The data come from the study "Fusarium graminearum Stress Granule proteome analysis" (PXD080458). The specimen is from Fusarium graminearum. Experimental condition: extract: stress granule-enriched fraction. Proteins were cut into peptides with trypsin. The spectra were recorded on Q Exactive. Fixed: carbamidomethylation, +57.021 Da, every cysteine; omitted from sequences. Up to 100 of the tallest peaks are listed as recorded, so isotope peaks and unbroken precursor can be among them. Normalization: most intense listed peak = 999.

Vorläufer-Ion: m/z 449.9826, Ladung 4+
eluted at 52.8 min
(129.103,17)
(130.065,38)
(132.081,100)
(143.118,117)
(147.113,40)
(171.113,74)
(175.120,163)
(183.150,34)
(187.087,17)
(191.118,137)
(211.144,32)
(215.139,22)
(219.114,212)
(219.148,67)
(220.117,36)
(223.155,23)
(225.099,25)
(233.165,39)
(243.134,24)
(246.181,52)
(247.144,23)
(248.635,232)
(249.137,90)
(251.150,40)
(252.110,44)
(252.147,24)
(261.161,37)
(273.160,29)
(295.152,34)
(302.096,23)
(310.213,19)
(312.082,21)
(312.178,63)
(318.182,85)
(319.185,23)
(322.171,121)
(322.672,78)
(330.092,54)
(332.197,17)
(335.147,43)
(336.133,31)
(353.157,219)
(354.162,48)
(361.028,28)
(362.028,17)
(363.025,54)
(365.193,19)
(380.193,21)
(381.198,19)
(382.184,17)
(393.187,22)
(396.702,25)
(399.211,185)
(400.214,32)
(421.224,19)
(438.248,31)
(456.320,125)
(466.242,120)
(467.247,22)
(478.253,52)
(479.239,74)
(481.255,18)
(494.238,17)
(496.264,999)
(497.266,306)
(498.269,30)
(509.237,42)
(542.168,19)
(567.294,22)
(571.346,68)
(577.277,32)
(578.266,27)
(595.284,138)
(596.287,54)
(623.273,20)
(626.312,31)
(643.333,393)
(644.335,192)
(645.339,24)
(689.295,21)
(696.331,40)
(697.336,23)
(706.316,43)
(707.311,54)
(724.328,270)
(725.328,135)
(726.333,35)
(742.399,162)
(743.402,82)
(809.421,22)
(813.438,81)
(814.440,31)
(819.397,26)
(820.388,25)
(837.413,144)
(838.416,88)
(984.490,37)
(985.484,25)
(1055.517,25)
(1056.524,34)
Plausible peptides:
* TNHLEELFAVFPSHR (0.99)
Modified residues: none; Species: Gibberella zeae; Measured neutral mass: 1795.901 Da; Order not shown by the fragments: T1-H3
Assigned peaks:
175.120  y(1)
312.178  y(2)
399.211  y(3)
496.264  y(4)
248.635  y(4)^2+
643.333  y(5)
322.171  y(5)^2+
742.399  y(6)
813.438  y(7)
353.157  b(3)
466.242  b(4)
595.284  b(5)
724.328  b(6)
837.413  b(7)
984.490  b(8)
1055.517  b(9)
295.152  y(2)-17
381.198  y(3)-18
382.184  y(3)-17
478.253  y(4)-18
479.239  y(4)-17
626.312  y(5)-17
335.147  b(3)-18
336.133  b(3)-17
577.277  b(5)-18
706.316  b(6)-18
819.397  b(7)-18
820.388  b(7)-17
438.248  a(4)
567.294  a(5)
696.331  a(6)
809.421  a(7)
143.118  int. AV-28
171.113  int. AV
191.118  int. FA-28
215.139  int. LE-28
219.114  int. FA
219.148  int. VF-28
223.155  int. HL-28
225.099  int. SH
233.165  int. LF-28
243.134  int. LE
247.144  int. VF
251.150  int. HL
252.110  int. NH
261.161  int. LF
318.182  int. FAV
332.197  int. LFA
365.193  int. NHL
380.193  int. HLE
494.238  int. NHLE
509.237  int. HLEE
220.117  int. FA isotope
249.137  y(4)^2+ isotope
319.185  int. FAV isotope
322.672  y(5)^2+ isotope
354.162  b(3) isotope
400.214  y(3) isotope
467.247  b(4) isotope
497.266  y(4) isotope
498.269  y(4) 2nd isotope
596.287  b(5) isotope
644.335  y(5) isotope
645.339  y(5) 2nd isotope
697.336  a(6) isotope
725.328  b(6) isotope
726.333  b(6) 2nd isotope
743.402  y(6) isotope
814.440  y(7) isotope
838.416  b(7) isotope
985.484  b(8) isotope